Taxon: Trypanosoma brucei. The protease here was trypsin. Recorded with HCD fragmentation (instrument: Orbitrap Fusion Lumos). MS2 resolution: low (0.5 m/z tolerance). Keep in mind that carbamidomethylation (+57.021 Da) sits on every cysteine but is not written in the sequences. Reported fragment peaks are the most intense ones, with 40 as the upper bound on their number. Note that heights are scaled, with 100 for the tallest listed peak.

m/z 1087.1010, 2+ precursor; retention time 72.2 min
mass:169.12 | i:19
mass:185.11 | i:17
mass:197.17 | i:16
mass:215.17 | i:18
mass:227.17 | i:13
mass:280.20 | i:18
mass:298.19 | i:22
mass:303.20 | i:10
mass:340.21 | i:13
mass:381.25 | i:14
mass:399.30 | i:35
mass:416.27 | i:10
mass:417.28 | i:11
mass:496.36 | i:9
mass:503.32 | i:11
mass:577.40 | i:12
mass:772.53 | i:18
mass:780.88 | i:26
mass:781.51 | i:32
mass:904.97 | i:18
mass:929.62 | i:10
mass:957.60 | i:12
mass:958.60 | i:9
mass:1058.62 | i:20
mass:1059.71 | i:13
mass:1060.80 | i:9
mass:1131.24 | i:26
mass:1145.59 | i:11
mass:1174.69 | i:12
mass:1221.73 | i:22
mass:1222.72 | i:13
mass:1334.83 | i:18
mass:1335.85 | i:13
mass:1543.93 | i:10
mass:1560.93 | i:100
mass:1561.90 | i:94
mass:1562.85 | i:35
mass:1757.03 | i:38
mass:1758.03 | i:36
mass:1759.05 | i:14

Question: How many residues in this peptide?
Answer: 20 residues in total.

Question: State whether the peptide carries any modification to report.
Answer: None to report.

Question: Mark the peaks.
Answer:
ion	m/z
y3	303.20
y4	416.27
y7	772.53
y9	957.60
y10	1058.62
y11	1221.73
y12	1334.83
y14	1560.93
y14^2+	780.88
y16	1757.03
y17^2+	929.62
b2	215.17
b4	417.28
y14-NH3	1543.93
b2-H2O	197.17
b3-H2O	298.19
b4-H2O	399.30
b5-H2O	496.36
y9 isotope	958.60
y10 isotope	1059.71
y11 isotope	1222.72
y12 isotope	1335.85
y14 isotope	1561.90

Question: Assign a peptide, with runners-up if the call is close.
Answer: LTTTPVPELYTNAENLLGVK
Chance of being right: 0.90
Other candidates: none close

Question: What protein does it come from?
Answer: DNA-directed DNA polymerase (Tb07.5F10.670, Q57UM9), residues 952 to 971.

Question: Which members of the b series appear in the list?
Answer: b2 and b4.